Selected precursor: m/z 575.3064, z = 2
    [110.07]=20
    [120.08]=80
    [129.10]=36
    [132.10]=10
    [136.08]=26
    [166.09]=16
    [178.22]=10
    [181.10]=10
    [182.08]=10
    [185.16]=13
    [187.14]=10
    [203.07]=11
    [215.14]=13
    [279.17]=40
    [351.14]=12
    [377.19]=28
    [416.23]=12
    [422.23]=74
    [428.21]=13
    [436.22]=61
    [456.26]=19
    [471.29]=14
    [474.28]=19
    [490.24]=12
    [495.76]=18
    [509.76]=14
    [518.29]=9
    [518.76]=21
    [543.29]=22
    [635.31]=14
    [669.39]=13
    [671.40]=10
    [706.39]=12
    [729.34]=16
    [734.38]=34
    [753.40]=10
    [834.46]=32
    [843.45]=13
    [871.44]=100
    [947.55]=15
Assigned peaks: y1 +L (132.10); y2 +F (279.17); y3 +H (416.23); y5 +RV (671.40); y6 +Y (834.46); y7 +L (947.55); y7++ (474.28); b2 +SD (203.07); b5 +LYR (635.31); b6 +V (734.38); b7 +H (871.44); b7++ (436.22); b8++ +F (509.76); a6 (706.39); a7 (843.45); imm. H (110.07); imm. F (120.08); imm. Y (136.08)
Proposed peptides:
1. SDLYRVHFL | almost certain, 99%
Modifications: none; Matched intensity: 57%

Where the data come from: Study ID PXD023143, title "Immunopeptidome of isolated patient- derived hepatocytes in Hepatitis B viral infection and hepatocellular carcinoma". Sample origin: Homo sapiens. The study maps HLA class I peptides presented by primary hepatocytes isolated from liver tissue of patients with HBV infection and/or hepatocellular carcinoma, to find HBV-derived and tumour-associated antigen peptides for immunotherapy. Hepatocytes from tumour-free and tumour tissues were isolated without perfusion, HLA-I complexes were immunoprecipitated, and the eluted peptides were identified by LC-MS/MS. Recorded for this sample: extract: HLA-I bound peptides (immunoprecipitation). Peptides analyzed as is, no protease digest. Fragmentation: HCD; instrument: Orbitrap Fusion Lumos.